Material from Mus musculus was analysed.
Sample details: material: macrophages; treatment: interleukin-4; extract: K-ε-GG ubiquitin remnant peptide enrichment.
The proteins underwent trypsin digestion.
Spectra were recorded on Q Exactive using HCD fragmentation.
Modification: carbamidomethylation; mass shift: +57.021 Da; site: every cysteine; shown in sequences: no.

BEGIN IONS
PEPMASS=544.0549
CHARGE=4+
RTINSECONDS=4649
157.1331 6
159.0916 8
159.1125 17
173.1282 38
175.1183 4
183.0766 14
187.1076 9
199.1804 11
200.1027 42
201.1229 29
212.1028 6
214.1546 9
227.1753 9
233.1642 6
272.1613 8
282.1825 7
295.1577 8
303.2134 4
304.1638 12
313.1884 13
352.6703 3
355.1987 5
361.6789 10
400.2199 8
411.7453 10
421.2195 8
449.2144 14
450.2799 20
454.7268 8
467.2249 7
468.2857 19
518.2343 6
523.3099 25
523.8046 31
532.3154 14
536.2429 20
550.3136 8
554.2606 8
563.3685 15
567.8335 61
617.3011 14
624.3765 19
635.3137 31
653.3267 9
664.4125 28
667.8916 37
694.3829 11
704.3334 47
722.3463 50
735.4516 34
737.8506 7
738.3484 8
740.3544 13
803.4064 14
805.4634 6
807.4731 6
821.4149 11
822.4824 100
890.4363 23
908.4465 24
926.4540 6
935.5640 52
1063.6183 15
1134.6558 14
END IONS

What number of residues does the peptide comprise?
20 amino acid residues.

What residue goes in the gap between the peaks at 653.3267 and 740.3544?
Here the gap is 87.0277, a match for serine (S) with its residue mass of 87.0320.

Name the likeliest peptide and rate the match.
1. ETVHSVSVSLAQLSATIFRK | almost certain, 99%

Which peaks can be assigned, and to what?
y(2)+ 303.2134
y(3)+ 450.2799
y(4)+ 563.3685
y(4)++ 282.1825
y(5)+ 664.4125
y(6)+ 735.4516
y(7)+ 822.4824
y(7)++ 411.7453
y(8)+ 935.5640
y(8)++ 468.2857
y(9)+ 1063.6183
y(9)++ 532.3154
y(10)+ 1134.6558
y(10)++ 567.8335
y(11)++ 624.3765
y(12)++ 667.8916
b(4)+ 467.2249
b(5)+ 554.2606
b(6)+ 653.3267
b(7)+ 740.3544
b(9)+ 926.4540
y(7)-NH3+ 805.4634
y(9)-H2O++ 523.3099
y(9)-NH3++ 523.8046
b(4)-H2O+ 449.2144
b(5)-H2O+ 536.2429
b(6)-H2O+ 635.3137
b(7)-H2O+ 722.3463
b(7)-H2O++ 361.6789
b(8)-H2O+ 821.4149
b(9)-H2O+ 908.4465
b(9)-H2O++ 454.7268
internal SV-CO 159.1125
internal TV-CO 173.1282
internal SV 187.1076
internal AQ 200.1027
internal TV 201.1229
internal SLA 272.1613
internal LAQ 313.1884
internal SLAQ 400.2199

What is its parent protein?
Importin-4 (Ipo4, Q8VI75), residues 91 to 110.